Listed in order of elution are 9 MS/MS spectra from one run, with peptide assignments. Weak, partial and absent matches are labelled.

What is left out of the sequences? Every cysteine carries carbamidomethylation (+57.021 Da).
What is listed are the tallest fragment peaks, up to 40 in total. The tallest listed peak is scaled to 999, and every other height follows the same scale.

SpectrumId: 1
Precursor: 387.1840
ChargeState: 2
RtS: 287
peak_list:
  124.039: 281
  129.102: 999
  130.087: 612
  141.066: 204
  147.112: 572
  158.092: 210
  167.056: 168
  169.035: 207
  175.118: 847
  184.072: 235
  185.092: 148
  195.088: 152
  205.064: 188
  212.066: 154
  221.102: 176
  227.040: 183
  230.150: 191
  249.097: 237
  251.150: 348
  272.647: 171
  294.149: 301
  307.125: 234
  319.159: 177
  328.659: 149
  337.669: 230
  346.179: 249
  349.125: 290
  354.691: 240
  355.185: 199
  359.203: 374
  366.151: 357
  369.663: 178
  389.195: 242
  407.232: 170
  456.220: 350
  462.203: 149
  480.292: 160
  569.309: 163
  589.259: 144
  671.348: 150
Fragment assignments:
y(1)+ +K: 147.112
y(3)+ +GD: 319.159
y(4)+ +H: 456.220
y(5)+ +L: 569.309
b(2)+ +GM(+15.99): 205.064
y(1)-H2O+: 129.102
y(1)-NH3+: 130.087
b(2)-CH4SO+: 141.066
p-CH4SO++: 355.185
What it could be:
1. GM(+15.99)LHGDK: 99%
Modified residues: oxidation on M2
Theoretical neutral mass: 772.3538 Da
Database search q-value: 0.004
Residues the ladder does not order: G1-M2, G5-D6

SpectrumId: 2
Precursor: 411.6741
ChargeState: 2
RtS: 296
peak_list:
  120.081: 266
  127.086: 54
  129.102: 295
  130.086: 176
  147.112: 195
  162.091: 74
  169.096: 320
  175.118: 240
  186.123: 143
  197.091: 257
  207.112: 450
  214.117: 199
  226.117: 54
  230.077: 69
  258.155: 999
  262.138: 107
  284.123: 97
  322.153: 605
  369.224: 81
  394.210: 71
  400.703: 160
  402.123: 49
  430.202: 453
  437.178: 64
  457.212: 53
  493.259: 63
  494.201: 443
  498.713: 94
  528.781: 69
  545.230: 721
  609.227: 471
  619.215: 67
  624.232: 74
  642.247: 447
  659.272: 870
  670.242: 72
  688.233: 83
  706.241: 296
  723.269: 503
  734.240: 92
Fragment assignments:
y(1)+ +R: 175.118
y(2)+ +M(+15.99): 322.153
y(3)+ +D: 437.178
y(4)+ +G: 494.201
y(5)+ +D: 609.227
y(6)+ +N: 723.269
b(2)+ +VN: 214.117
y(2)-CH4SO+: 258.155
y(4)-CH4SO+: 430.202
y(5)-CH4SO+: 545.230
y(6)-CH4SO+: 659.272
y(6)-NH3+: 706.241
b(2)-NH3+: 197.091
a(2)+: 186.123
internal NDGD: 402.123
What it could be:
1. VNDGDM(+15.99)R: 99%
Modified residues: oxidation on M6
Theoretical neutral mass: 821.3338 Da
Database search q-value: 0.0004
Residues the ladder does not order: none

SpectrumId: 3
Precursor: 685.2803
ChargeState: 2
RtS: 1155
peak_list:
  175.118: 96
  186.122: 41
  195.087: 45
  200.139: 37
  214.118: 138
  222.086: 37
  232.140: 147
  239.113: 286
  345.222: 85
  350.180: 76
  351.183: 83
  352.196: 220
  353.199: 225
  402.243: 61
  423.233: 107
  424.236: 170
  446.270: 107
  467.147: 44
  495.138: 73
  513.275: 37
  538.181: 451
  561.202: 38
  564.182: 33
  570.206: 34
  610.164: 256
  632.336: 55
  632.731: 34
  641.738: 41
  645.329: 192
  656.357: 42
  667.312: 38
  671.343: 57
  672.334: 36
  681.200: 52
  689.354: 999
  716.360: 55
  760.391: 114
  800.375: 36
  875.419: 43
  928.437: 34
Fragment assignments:
y(1)+ +R: 175.118
y(2)+ +G: 232.140
y(3)+ +L: 345.222
y(4)+ +T: 446.270
y(6)+ +GE: 632.336
y(7)+ +G: 689.354
y(8)+ +A: 760.391
y(9)+ +D: 875.419
b(2)+ +VN: 214.118
b(4)+ +VE(+52.91): 495.138
b(5)+ +D: 610.164
b(6)+ +A: 681.200
y(7)-H2O+: 671.343
y(7)-NH3+: 672.334
y(11)-NH3++: 570.206
a(2)+: 186.122
a(4)+: 467.147
What it could be:
1. VNVEDAGGETLGR, carrying an iron(III) ion in place of three protons (+52.911 Da) at an undetermined site: 90%

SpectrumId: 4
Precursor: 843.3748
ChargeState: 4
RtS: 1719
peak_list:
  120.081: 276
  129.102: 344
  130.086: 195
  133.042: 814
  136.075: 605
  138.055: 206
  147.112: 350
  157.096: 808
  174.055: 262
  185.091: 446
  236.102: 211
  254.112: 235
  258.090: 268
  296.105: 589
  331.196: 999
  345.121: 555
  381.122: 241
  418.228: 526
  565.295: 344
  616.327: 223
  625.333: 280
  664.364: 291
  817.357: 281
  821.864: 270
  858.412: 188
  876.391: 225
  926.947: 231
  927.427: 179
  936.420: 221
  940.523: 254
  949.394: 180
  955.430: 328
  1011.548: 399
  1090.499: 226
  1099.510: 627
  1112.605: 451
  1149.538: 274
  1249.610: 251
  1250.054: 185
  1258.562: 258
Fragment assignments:
y(1)+ +K: 147.112
y(3)+ +PS: 331.196
y(4)+ +S: 418.228
y(5)+ +F: 565.295
y(6)+ +V: 664.364
y(9)+ +AYL: 1011.548
y(10)+ +T: 1112.605
y(11)++ +H: 625.333
y(15)++: 858.412
y(16)++ +H: 926.947
y(19)++ +SEE: 1099.510
b(2)+ +SP: 185.091
b(3)+ +C: 345.121
y(1)-H2O+: 129.102
y(1)-NH3+: 130.086
y(11)-H2O++: 616.327
y(19)-H2O++: 1090.499
a(2)+: 157.096
internal PC: 258.090
internal CYG: 381.122
immonium F: 120.081
immonium C(cam): 133.042
immonium Y: 136.075
What it could be:
1. SPCYGYQW(+31.99)VSEEHEEAHHTAYLVFSPSK: 80%

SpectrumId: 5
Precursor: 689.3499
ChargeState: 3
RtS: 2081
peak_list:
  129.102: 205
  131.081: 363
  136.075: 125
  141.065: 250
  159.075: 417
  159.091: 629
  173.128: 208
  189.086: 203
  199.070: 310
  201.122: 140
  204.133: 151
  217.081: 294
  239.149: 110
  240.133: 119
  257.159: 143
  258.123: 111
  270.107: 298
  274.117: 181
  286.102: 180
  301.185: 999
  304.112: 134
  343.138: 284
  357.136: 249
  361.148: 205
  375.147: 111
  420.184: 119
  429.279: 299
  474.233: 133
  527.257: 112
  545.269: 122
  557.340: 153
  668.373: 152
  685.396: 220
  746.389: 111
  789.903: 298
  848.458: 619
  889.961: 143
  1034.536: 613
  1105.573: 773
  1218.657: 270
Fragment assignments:
y(2)+ +GK: 204.133
y(3)+ +P: 301.185
y(4)+ +K: 429.279
y(5)+ +Q: 557.340
y(6)+ +Q: 685.396
y(7)+ +Y: 848.458
y(8)+ +W: 1034.536
y(9)+ +A: 1105.573
y(10)+ +L: 1218.657
y(12)++ +SW: 746.389
y(13)++ +S: 789.903
y(15)++ +SI: 889.961
b(2)+ +AS: 159.075
b(4)+ +Q(+0.98)S: 375.147
y(1)-H2O+: 129.102
y(6)-NH3+: 668.373
b(2)-H2O+: 141.065
b(3)-H2O+: 270.107
b(4)-H2O+: 357.136
a(2)+: 131.081
internal SI-CO: 173.128
internal SQ(+0.98)-CO: 189.086
internal SQ(+0.98)-H2O: 199.070
internal SI: 201.122
internal SQ(+0.98): 217.081
internal QK: 257.159
internal AW: 258.123
internal SW: 274.117
internal SQ(+0.98)S-H2O: 286.102
internal SQ(+0.98)S: 304.112
internal SSW-H2O: 343.138
internal SSW: 361.148
internal YQQ: 420.184
internal ISSW: 474.233
immonium Y: 136.075
immonium W: 159.091
What it could be:
1. ASQ(+0.98)SISSWLAWYQQKPGK: 99%
Modified residues: deamidation on Q3
Theoretical neutral mass: 2065.0269 Da
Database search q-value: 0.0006
Residues the ladder does not order: A1-S2, S7-W8, G17-K18

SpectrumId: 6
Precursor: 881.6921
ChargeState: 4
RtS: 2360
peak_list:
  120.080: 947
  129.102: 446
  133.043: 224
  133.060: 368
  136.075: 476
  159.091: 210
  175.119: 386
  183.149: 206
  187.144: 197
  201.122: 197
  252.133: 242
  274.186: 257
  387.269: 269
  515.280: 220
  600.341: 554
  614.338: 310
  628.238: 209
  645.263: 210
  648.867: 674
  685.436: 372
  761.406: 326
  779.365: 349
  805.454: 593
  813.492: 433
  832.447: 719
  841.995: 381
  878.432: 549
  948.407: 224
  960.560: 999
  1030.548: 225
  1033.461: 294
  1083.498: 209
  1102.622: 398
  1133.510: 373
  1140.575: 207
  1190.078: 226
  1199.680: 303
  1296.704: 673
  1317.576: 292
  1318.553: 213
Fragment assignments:
b(4)+: 515.280
b(5)+ +V: 614.338
b(6)+ +F: 761.406
b(7)+ +A: 832.447
b(9)+ +PT: 1030.548
y(1)-H2O+: 129.102
b(15)-NH3++: 805.454
immonium F: 120.080
immonium C(cam): 133.043
What it could be:
1. RNPFVFAPTLLTVAVHFEEVAKSCCEEQNK picked at isotope +3: 45%
2. RNPFVFAPTLLTVAVHFEEVAKSCCEEQN(+0.98)K picked at isotope +2: 10%

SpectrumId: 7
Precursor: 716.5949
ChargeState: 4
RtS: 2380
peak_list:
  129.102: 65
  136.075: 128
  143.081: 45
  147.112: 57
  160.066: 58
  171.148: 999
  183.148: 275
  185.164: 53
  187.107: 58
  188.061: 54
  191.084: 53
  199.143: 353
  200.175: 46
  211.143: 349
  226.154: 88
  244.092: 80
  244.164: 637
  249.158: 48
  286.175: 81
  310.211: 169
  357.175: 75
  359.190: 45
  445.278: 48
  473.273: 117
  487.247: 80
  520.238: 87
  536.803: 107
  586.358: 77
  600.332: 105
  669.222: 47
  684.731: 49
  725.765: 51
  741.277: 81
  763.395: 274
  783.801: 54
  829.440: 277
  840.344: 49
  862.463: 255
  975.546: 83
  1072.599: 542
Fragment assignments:
y(1)+ +K: 147.112
y(2)+ +P: 244.164
y(3)+ +D: 359.190
y(4)+ +Q: 487.247
y(5)+ +I: 600.332
y(6)+ +Y: 763.395
y(7)+ +V: 862.463
y(8)+ +L: 975.546
y(9)+ +P: 1072.599
y(9)++: 536.803
b(2)+ +VV: 199.143
b(3)+ +S: 286.175
y(1)-H2O+: 129.102
y(2)-H2O+: 226.154
a(2)+: 171.148
internal PL-CO: 183.148
internal VS: 187.107
internal PL: 211.143
internal EN: 244.092
internal PLV: 310.211
internal LNE: 357.175
internal PLVY: 473.273
internal YIQD: 520.238
internal PLVYI: 586.358
immonium Y: 136.075
What it could be:
1. VVSMDENFHPLNELIPLVYIQDPK plus an iron(III) ion in place of three protons (+52.911 Da), site not determined: 40%

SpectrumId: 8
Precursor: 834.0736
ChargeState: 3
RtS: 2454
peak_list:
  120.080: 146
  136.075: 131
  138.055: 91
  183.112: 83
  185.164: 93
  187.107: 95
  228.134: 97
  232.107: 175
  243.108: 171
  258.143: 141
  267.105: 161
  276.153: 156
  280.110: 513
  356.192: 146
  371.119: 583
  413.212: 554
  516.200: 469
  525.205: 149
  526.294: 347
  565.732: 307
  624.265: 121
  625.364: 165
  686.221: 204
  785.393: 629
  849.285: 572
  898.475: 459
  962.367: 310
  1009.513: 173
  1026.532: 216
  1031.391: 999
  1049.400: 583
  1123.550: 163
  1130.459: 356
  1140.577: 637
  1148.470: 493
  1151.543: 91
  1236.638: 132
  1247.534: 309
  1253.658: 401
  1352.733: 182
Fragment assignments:
y(2)+ +EK: 276.153
y(3)+ +H: 413.212
y(4)+ +L: 526.294
y(5)+ +V: 625.364
y(6)+ +C: 785.393
y(7)+ +L: 898.475
y(8)+ +Q: 1026.532
y(9)+ +N: 1140.577
y(10)+ +L: 1253.658
y(11)+ +V: 1352.733
b(6)+: 686.221
b(7)+ +Y: 849.285
b(8)+ +L: 962.367
b(9)+ +S: 1049.400
b(10)+ +V: 1148.470
b(11)+ +V: 1247.534
y(2)-H2O+: 258.143
y(8)-NH3+: 1009.513
y(9)-NH3+: 1123.550
y(10)-NH3+: 1236.638
b(3)-H2O+: 371.119
b(9)-H2O+: 1031.391
b(10)-H2O+: 1130.459
internal SV: 187.107
internal LN: 228.134
internal NQ: 243.108
internal HE: 267.105
internal LNQ: 356.192
immonium Y: 136.075
What it could be:
1. MPCAED(-18.01)YLSVVLNQLCVLHEK: 40%
2. MPCAE(-18.01)DYLSVVLNQLCVLHEK: 10%
3. PMCAE(-18.01)DYLSVVLNQLCVLHEK: 10%

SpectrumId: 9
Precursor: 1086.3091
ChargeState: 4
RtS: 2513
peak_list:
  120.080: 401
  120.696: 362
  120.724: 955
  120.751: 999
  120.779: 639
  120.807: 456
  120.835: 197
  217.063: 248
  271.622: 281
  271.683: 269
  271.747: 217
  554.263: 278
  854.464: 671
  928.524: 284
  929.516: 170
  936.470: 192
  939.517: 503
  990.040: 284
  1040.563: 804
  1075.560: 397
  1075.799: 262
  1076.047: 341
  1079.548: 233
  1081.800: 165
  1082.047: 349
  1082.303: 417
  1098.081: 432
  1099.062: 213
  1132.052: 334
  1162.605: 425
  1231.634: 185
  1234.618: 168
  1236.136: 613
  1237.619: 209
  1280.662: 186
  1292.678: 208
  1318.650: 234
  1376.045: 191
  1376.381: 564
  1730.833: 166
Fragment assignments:
y(16)++: 854.464
y(18)++ +GL: 939.517
y(19)++ +T: 990.040
y(20)++ +T: 1040.563
y(21)++ +D: 1098.081
y(22)++ +E: 1162.605
y(23)++ +F: 1236.136
y(24)++ +I: 1292.678
y(37)+++: 1376.045
b(2)+ +M(+15.99)S(-18.01): 217.063
b(10)++: 554.263
b(16)++: 936.470
b(19)++ +FED: 1132.052
b(33)+++: 1234.618
p-H2O++++: 1081.800
p-NH3++++: 1082.047
immonium F: 120.080
p-NH3++++ isotope: 1082.303
y(37)+++ isotope: 1376.381
What it could be:
1. M(+15.99)S(-18.01)LSSFSVNRPFLFFIFEDTTGLPLFVGSVRNPNPSAPR: 15%
2. M(+15.99)SLSS(-18.01)FSVNRPFLFFIFEDTTGLPLFVGSVRNPNPSAPR: 5%
3. M(+15.99)SLS(-18.01)SFSVNRPFLFFIFEDTTGLPLFVGSVRNPNPSAPR: 5%
4. M(+15.99)SLSSFS(-18.01)VNRPFLFFIFEDTTGLPLFVGSVRNPNPSAPR: 5%

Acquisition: The analysed material came from Homo sapiens. Serum proteomes were profiled longitudinally in mother-infant dyads with HLA-conferred type 1 diabetes susceptibility, where infants were weaned to extensively hydrolyzed or regular infant formula. Maternal samples were taken in pregnancy, at delivery and postpartum, and infant samples from cord blood onward, to study feeding effects, dyad correlations and perinatal and age-related changes. Experimental condition: material: cord blood serum; clinical group: HLA-conferred type 1 diabetes risk; time: birth. Enzyme: trypsin. The measurements used Q Exactive HF as the mass spectrometer and HCD for fragmentation.